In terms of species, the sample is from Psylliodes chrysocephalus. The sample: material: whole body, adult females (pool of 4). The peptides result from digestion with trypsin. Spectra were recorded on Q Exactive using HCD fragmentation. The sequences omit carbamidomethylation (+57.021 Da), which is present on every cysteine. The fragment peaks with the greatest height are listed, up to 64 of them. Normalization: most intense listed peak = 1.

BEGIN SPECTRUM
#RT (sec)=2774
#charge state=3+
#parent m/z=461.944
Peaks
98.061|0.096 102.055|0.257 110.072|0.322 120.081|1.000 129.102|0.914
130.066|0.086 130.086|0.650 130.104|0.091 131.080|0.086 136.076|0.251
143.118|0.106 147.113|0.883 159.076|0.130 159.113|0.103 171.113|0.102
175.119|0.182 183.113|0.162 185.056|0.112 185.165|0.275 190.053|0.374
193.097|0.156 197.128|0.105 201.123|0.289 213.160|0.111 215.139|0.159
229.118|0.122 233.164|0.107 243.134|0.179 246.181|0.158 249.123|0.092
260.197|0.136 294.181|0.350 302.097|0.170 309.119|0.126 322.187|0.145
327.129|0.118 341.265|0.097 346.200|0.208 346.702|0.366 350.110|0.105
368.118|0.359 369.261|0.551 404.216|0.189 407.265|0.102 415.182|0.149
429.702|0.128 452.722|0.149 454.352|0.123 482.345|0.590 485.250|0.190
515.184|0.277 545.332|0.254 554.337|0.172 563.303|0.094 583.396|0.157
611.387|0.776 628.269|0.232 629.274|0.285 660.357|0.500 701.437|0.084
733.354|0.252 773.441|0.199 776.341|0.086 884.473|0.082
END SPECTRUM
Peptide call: RLVLELDGELVK
Confidence: 0.99
Formula: C62H110N16O19 | Matched intensity: 43% | Backbone bonds with an ion: 7 of 11 | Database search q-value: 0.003 | Protein match: Complex I-49kD (PSYICH_LOCUS192, A0A9P0CHT5) | Position in protein: 98-109 | Observed mass: 1382.810 Da | Cleavage: one end was not made by the enzyme
Identified fragments: imm E at 102.06; y1-H2O at 129.10; y1-NH3 at 130.09; y1-H2O M+1 at 130.10; y1 at 147.11; b4-NH3^2 at 233.16; y2 at 246.18; int(DGE) at 302.10; a3 at 341.27; b3 at 369.26; int(ELDG) at 415.18; a4 at 454.35; b4 at 482.35; y5 at 545.33; a5 at 583.40; b5 at 611.39; y6 at 660.36; y7 at 773.44; y8-H2O at 884.47